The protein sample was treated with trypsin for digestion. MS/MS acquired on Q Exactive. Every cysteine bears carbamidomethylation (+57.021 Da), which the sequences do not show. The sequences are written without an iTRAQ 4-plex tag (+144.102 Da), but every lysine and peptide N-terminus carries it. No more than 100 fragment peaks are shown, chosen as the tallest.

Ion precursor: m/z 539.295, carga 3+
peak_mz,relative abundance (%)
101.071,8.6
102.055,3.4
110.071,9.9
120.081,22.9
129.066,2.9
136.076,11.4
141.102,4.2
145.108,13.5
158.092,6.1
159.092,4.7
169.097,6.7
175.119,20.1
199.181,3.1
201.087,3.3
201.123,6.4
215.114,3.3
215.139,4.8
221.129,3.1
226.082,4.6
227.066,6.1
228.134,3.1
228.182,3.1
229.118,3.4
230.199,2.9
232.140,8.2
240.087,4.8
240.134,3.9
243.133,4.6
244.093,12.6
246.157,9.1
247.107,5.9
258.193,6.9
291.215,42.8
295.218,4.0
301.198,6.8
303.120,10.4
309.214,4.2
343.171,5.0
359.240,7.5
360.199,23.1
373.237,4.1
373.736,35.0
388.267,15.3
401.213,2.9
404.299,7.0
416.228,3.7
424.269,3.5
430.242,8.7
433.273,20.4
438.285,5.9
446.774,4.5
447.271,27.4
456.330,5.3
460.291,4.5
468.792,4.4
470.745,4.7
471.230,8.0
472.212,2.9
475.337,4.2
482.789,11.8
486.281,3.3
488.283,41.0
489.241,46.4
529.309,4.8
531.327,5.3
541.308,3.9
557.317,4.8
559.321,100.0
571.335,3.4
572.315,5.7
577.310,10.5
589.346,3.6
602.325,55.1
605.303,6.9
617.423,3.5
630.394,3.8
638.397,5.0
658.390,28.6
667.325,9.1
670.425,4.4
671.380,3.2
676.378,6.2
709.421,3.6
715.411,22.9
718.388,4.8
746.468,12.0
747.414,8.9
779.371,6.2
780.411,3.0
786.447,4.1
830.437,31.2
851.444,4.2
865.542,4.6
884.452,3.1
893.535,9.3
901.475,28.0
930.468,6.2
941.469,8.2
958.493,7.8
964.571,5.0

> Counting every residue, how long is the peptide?
Number of residues: 13.

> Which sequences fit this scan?
TLEAVQDLLEQGR
Estimated confidence: high, 99%

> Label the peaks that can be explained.
559.321 b4; 602.325 y5; 489.241 y4; 488.283 b3; 830.437 y7; 658.390 b5; 901.475 b7; 360.199 y3; 715.411 y6; 175.119 y1; 145.108 intact tag; 244.093 internal-QD; 246.157 b1; 101.071 imm. Q; 941.469 y8-NH3; 232.140 y2; 471.230 y4-H2O; 958.493 y8; 359.240 b2; 201.123 internal-DL-CO; 158.092 y1-NH3; 531.327 a4; 343.171 y3-NH3; 215.139 internal-LE-CO; 470.745 y8-H2O 2+; 243.133 internal-LE; 460.291 a3; 786.447 b6; 541.308 b4-H2O; 630.394 a5; 229.118 internal-DL; 102.055 imm. E; 201.087 internal-EA; 215.114 y2-NH3; 228.134 internal-VQ; 884.452 b7-NH3; 472.212 y4-NH3

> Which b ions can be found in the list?
b1, b2, b3, b4, b5, b6 and b7.

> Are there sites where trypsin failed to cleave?
No.

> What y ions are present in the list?
y1, y2, y3, y4, y5, y6, y7 and y8.

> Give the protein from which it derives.
Fatty acid synthase (Fasn, P19096), residues 430 to 442.